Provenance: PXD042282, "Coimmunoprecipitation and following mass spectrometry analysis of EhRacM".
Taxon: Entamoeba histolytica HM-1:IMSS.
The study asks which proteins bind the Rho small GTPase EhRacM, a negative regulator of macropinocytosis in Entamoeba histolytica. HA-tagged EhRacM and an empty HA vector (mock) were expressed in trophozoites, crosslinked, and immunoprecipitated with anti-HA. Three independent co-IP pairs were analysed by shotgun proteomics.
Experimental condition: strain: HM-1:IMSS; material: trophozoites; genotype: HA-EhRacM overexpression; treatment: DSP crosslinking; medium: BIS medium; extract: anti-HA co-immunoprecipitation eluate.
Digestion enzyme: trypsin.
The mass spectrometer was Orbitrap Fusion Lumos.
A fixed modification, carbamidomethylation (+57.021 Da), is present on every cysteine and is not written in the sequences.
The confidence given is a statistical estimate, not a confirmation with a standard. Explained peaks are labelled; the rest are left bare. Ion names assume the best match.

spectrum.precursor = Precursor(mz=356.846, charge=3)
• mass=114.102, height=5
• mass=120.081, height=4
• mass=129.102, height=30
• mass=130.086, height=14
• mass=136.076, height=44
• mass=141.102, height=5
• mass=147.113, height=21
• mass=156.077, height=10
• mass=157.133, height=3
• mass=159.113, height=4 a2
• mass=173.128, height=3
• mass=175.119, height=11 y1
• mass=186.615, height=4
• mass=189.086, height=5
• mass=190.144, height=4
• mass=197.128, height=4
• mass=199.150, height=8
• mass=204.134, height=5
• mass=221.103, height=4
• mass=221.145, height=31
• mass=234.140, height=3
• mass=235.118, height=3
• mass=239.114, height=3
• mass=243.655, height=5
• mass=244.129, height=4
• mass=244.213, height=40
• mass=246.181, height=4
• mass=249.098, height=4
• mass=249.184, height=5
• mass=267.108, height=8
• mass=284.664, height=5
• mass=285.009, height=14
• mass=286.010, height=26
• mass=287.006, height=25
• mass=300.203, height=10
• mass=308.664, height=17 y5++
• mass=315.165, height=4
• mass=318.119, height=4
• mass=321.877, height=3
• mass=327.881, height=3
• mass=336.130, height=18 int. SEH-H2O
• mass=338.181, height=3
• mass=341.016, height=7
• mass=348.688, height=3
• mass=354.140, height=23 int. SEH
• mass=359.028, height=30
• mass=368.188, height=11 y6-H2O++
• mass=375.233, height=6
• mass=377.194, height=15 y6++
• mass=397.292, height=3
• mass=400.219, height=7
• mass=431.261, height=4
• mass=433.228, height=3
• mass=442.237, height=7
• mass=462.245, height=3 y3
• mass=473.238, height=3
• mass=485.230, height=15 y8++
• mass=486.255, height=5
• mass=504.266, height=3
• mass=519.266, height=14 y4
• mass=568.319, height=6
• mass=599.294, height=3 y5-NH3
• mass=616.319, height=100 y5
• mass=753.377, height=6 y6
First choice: VSEHPGWTR
P(correct): 99%
Mods: none; Calculated mass: 1067.5148 Da; Explained intensity: 34%; Neutral mass: 1067.516 Da